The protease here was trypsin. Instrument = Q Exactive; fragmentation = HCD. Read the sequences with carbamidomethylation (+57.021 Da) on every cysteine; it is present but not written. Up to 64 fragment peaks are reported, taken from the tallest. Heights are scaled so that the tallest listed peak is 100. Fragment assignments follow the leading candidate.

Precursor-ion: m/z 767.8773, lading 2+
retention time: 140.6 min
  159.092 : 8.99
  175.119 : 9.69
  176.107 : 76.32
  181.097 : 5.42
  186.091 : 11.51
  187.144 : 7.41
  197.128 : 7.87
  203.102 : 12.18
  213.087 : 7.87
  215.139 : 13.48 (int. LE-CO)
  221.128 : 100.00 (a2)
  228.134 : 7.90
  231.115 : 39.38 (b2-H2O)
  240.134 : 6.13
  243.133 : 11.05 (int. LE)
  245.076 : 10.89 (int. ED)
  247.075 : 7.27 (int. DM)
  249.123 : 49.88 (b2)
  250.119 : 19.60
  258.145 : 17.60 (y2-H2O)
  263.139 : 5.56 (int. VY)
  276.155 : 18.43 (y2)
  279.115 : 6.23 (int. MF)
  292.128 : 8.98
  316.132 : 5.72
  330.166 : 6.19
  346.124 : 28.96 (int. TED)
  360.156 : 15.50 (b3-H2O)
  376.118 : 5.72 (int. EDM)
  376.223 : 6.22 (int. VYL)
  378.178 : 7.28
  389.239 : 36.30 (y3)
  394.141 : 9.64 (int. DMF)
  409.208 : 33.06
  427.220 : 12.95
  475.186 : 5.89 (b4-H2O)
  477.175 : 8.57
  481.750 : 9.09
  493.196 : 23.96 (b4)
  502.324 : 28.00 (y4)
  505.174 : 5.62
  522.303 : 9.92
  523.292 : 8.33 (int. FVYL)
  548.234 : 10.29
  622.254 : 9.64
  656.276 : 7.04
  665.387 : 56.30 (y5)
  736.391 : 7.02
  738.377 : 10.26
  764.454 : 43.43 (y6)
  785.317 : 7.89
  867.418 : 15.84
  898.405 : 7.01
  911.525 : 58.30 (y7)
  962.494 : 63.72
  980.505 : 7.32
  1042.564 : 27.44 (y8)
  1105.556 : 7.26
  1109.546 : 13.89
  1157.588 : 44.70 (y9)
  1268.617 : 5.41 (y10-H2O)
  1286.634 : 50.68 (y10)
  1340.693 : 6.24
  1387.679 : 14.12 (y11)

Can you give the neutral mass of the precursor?
1533.740 Da = 2 × (m/z − 1.00728).

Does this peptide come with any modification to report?
The answer is no.

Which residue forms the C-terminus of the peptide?
Lysine (K)

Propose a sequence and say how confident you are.
FTEDMFVYLLEK 99%

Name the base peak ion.
The ion a2 gives the peak at m/z 221.128; it corresponds to the first 2 residues (FT), charge 1+, minus CO.